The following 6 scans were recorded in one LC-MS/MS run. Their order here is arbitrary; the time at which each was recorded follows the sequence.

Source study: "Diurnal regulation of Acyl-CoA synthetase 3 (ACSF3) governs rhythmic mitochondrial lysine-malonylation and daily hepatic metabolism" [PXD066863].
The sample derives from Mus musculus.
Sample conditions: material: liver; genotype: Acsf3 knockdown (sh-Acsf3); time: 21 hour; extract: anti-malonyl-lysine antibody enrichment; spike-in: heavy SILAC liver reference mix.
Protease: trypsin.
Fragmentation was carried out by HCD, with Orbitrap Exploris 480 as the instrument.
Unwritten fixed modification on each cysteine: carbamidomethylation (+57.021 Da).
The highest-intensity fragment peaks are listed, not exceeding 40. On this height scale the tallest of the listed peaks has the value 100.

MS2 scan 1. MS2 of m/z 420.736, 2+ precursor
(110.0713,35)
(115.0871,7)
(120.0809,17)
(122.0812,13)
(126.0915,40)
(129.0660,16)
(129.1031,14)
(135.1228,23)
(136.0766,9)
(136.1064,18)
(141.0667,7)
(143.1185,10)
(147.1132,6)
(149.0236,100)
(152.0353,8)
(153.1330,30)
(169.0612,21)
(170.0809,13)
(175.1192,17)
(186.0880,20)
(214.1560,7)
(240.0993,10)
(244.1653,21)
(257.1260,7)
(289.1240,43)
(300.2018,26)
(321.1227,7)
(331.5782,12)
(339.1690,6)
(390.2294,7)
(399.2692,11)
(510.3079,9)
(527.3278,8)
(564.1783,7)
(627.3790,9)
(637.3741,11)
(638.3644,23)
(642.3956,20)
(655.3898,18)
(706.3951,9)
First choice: GQQQVFK(+6.02)
Confidence in the match: 99%
Fragment annotation: imm. F at 120.0809, y1-H2O+ at 135.1228, y1-NH3+ at 136.1064, y1+ at 153.1330, b2-NH3+ at 169.0612, b2+ at 186.0880, y2+ at 300.2018, y3+ at 399.2692, y4-NH3+ at 510.3079, y4+ at 527.3278, y5-NH3+ at 638.3644, y5+ at 655.3898
Retention time: 18.6 min

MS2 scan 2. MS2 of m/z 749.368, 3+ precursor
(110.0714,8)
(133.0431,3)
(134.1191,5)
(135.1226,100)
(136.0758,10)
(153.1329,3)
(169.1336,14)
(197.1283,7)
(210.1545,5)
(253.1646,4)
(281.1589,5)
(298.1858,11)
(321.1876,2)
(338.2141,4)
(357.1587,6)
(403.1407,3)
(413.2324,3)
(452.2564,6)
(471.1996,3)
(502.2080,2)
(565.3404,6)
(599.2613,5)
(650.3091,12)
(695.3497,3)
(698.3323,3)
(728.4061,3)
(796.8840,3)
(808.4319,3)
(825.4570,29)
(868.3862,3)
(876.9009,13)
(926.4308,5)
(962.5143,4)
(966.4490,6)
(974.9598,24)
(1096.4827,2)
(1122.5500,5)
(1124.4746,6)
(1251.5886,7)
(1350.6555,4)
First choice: YK(+6.02)PVCNQVECHPYLNQGK(+6.02)
Confidence in the match: 99%
Fragment annotation: imm. H at 110.0714, imm. C(cam) at 133.0431, y1-H2O+ at 135.1226, imm. Y at 136.0758, y1+ at 153.1329, int(PV-CO) at 169.1336, int(PV) at 197.1283, y2+ at 210.1545, b2-NH3+ at 281.1589, b2+ at 298.1858, y3-NH3+ at 321.1876, y3+ at 338.2141, int(PVC) at 357.1587, int(CNQ) at 403.1407, y7++ at 413.2324, y4+ at 452.2564, int(PVCN) at 471.1996, int(VCNQ) at 502.2080, y5+ at 565.3404, int(PVCNQ) at 599.2613, y16+++ at 650.3091, int(PVCNQV) at 698.3323, y6+ at 728.4061, y13++ at 796.8840, y7-NH3+ at 808.4319, y7+ at 825.4570, y14-NH3++ at 868.3862, y14++ at 876.9009, y15++ at 926.4308, y8+ at 962.5143, y16-NH3++ at 966.4490, y16++ at 974.9598, y9+ at 1122.5500, y10+ at 1251.5886, y11+ at 1350.6555
Retention time: 29.9 min

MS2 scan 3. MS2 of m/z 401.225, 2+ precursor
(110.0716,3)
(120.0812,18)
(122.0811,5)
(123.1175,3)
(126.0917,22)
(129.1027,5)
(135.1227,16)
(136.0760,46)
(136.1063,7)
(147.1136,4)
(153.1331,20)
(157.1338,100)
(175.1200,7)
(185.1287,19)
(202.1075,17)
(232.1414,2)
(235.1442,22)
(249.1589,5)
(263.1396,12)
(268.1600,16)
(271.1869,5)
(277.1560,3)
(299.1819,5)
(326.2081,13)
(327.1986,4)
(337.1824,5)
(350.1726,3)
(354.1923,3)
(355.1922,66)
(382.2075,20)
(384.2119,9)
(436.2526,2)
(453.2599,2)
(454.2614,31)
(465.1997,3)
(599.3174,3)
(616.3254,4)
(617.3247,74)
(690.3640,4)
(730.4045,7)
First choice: ALYVSDK(+6.02)
Confidence in the match: 99%
Fragment annotation: y1-H2O+ at 135.1227, imm. Y at 136.0760, y1-NH3+ at 136.1063, y1+ at 153.1331, a2+ at 157.1338, b2+ at 185.1287, int(YV-CO) at 235.1442, int(LY-CO) at 249.1589, int(YV) at 263.1396, y2+ at 268.1600, int(LY) at 277.1560, y3-H2O+ at 337.1824, int(YVS) at 350.1726, y3+ at 355.1922, y4-H2O+ at 436.2526, y4+ at 454.2614, int(YVSD) at 465.1997, y5-H2O+ at 599.3174, y5+ at 617.3247, y6+ at 730.4045
Retention time: 22.5 min

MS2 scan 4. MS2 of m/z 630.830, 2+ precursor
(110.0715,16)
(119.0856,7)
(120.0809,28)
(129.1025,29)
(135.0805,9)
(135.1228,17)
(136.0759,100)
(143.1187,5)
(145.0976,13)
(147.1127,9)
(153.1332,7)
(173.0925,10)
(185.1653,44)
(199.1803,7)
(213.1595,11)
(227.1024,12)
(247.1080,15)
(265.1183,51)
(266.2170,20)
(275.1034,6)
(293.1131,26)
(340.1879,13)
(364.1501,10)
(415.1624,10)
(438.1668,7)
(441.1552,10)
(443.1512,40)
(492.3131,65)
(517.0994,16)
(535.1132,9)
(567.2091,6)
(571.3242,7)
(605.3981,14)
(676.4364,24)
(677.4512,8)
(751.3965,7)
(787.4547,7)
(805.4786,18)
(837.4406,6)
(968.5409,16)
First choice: EYYEALPELK(+6.02)
Confidence in the match: 99%
Fragment annotation: y1-H2O+ at 135.1228, imm. Y at 136.0759, y1+ at 153.1332, int(PE) at 227.1024, a2+ at 265.1183, y2+ at 266.2170, b2-H2O+ at 275.1034, b2+ at 293.1131, int(LPE) at 340.1879, int(YEA) at 364.1501, b3-H2O+ at 438.1668, y4+ at 492.3131, b4-H2O+ at 567.2091, y5+ at 605.3981, y6+ at 676.4364, y7+ at 805.4786, y8+ at 968.5409
Retention time: 53.0 min

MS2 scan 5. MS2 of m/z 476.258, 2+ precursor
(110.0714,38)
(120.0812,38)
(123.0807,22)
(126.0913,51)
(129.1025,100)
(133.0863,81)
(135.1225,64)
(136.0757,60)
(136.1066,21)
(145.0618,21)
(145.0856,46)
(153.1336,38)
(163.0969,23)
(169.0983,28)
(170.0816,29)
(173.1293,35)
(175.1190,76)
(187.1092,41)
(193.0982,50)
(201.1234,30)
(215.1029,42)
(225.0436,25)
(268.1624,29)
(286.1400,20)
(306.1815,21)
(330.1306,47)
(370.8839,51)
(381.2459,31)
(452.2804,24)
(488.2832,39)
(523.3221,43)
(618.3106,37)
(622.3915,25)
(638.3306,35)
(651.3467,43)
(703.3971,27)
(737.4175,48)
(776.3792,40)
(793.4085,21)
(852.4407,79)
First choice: VDDVAALDK(+6.02)
Confidence in the match: 99%
Fragment annotation: y1-H2O+ at 135.1225, y1-NH3+ at 136.1066, y1+ at 153.1336, a2+ at 187.1092, b2+ at 215.1029, y2+ at 268.1624, int(DVA) at 286.1400, b3+ at 330.1306, y3+ at 381.2459, y4+ at 452.2804, y5+ at 523.3221, y6+ at 622.3915, y7+ at 737.4175, y8+ at 852.4407
Retention time: 28.3 min

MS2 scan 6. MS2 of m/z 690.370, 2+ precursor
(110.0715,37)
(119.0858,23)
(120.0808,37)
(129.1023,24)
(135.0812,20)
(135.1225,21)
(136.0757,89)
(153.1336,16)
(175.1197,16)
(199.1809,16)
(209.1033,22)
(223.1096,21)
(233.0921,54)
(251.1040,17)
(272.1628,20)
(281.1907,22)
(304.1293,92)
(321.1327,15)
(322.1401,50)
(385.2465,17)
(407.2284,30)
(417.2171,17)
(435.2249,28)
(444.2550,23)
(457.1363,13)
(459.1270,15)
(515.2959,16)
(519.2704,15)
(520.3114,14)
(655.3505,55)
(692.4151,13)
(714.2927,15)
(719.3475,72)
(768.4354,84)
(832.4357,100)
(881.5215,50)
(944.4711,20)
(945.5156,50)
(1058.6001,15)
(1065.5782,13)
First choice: YSALIIGM(+15.99)AYGAK(+6.02)
Confidence in the match: 99%
Fragment annotation: y1-H2O+ at 135.1225, imm. Y at 136.0757, y1+ at 153.1336, a2+ at 223.1096, b2-H2O+ at 233.0921, b2+ at 251.1040, int(SAL) at 272.1628, y3+ at 281.1907, b3-H2O+ at 304.1293, b3+ at 322.1401, int(SALI) at 385.2465, a4+ at 407.2284, b4-H2O+ at 417.2171, b4+ at 435.2249, y4+ at 444.2550, y5+ at 515.2959, y7-CH4SO+ at 655.3505, y7+ at 719.3475, y8-CH4SO+ at 768.4354, y8+ at 832.4357, y9-CH4SO+ at 881.5215, y9+ at 945.5156, y10+ at 1058.6001
Retention time: 53.3 min